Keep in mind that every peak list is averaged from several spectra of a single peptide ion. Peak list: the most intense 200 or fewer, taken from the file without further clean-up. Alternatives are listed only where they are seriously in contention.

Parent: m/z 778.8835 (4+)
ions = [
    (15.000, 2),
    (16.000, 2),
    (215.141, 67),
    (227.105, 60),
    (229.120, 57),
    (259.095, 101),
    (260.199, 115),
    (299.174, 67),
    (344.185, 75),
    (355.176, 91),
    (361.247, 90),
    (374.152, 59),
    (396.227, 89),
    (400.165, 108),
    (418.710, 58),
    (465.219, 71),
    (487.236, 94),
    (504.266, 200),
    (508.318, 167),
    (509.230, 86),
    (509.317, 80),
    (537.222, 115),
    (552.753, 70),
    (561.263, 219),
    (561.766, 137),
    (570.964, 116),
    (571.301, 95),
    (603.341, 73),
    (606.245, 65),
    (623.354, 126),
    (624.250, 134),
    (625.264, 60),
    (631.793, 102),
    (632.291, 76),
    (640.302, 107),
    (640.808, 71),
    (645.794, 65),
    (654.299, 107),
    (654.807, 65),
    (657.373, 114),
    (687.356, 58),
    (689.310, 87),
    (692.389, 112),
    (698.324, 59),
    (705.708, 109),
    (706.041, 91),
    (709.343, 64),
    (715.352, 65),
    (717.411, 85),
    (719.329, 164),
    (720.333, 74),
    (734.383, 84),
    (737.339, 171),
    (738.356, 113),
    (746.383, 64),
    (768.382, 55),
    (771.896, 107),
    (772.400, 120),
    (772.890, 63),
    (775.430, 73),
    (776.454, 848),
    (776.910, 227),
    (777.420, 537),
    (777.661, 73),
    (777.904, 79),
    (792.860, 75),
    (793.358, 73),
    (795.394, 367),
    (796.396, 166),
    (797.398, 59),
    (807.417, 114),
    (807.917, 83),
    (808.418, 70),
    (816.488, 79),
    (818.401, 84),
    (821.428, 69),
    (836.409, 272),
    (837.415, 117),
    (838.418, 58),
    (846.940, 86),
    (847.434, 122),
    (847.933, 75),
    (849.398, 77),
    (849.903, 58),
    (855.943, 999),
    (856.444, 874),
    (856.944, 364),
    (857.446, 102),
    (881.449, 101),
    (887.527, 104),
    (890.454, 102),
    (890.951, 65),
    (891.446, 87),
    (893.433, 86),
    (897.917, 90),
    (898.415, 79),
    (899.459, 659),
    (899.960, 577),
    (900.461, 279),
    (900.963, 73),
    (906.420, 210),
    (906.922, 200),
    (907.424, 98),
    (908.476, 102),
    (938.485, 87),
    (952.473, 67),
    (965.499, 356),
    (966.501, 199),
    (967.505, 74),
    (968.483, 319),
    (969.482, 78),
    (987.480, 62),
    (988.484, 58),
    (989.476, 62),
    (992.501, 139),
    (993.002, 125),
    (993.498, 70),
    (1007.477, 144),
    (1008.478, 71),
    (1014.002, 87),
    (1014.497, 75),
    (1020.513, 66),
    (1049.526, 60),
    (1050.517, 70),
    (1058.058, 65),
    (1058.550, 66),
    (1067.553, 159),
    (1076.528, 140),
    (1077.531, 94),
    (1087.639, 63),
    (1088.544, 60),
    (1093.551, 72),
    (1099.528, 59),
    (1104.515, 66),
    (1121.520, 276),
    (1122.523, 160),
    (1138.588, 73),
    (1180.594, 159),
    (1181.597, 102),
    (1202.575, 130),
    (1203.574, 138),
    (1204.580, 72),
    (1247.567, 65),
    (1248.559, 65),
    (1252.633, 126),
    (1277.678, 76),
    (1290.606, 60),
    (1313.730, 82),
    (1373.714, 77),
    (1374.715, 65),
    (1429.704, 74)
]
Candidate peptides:
1. FDHHSIVGNNWSPALNISQSLGDDFTLK (near certain)
Modifications: none; Molecular formula: C139H206N38O44; Calculated monoisotopic mass: 3111.5050 Da
Peak annotations:
y2 260.199
int. ALN 299.174
y3 361.247
int. PALN 396.227
b3 400.165
b7(2+) 418.710
y4 508.318
a4 509.230
int. PALNI 509.317
b4 537.222
b10-NH3(2+) 552.753
b10(2+) 561.263
b10(2+) M+1 561.766
b5-H2O 606.245
b5 624.250
b5 M+1 625.264
b11-NH3(2+) 645.794
b11(2+) 654.299
b11(2+) M+1 654.807
b12-NH3(2+) 689.310
a6 709.343
b6-H2O 719.329
b6-H2O M+1 720.333
b6 737.339
y7 795.394
y7 M+1 796.396
y7 M+2 797.398
a7 808.418
b7-H2O 818.401
b7 836.409
b7 M+1 837.415
b7 M+2 838.418
b8 893.433
y8 908.476
b27(3+) 989.476
b9 1007.477
b9 M+1 1008.478
b19-H2O(2+) 1050.517
b10 1121.520
b10 M+1 1122.523

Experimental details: Taxon: Escherichia coli. Fragmentation method: HCD.